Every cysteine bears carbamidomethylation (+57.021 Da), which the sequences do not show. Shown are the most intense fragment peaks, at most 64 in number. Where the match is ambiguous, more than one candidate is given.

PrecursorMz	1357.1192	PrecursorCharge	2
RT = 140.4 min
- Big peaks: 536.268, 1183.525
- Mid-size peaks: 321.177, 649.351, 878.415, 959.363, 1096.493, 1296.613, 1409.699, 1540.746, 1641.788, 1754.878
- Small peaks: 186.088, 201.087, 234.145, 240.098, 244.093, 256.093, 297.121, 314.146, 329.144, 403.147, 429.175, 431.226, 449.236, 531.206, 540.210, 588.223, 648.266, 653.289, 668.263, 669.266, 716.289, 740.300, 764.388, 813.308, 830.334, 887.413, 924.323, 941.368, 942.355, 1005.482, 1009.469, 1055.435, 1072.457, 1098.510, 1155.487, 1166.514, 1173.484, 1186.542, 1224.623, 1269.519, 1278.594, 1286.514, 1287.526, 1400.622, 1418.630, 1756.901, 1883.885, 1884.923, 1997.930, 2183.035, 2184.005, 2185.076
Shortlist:
1. DSAEQGQNEITMLISSMNDISQSSK: 0.99
Formula: C108H181N31O46S2
Mass error: +0.7 ppm
Share of listed intensity explained: 89%
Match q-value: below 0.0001
Species: Bdellovibrio bacteriovorus
Fragment assignments: 186.088 [QG internal]; 201.087 [AE internal]; 234.145 [y2]; 244.093 [NE internal]; 256.093 [b3-H2O]; 314.146 [QGQ internal]; 321.177 [y3]; 329.144 [AEQ internal]; 403.147 [b4]; 429.175 [GQNE internal]; 431.226 [y4-H2O]; 449.236 [y4]; 531.206 [b5]; 536.268 [y5]; 588.223 [b6]; 649.351 [y6]; 716.289 [b7]; 764.388 [y7]; 813.308 [b8-NH3]; 830.334 [b8]; 878.415 [y8]; 941.368 [b9-H2O]; 942.355 [b9-NH3]; 959.363 [b9]; 1009.469 [y9]; 1055.435 [b10-NH3]; 1072.457 [b10]; 1096.493 [y10]; 1155.487 [b11-H2O]; 1166.514 [y11-NH3]; 1183.525 [y11]; 1278.594 [y12-H2O]; 1286.514 [b12-H2O]; 1287.526 [b12-NH3]; 1296.613 [y12]; 1400.622 [b13-NH3]; 1409.699 [y13]; 1540.746 [y14]; 1641.788 [y15]; 1754.878 [y16]; 1883.885 [y17]; 1997.930 [y18]; 2183.035 [y20]

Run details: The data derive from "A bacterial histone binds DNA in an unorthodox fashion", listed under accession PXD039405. Recorded for this sample: organism: Bdellovibrio bacteriovorus; material: cells; extract: whole cell extract; method: Q Exactive, HCD, 120 min gradient. Protease for the digest: trypsin. Acquired with HCD fragmentation.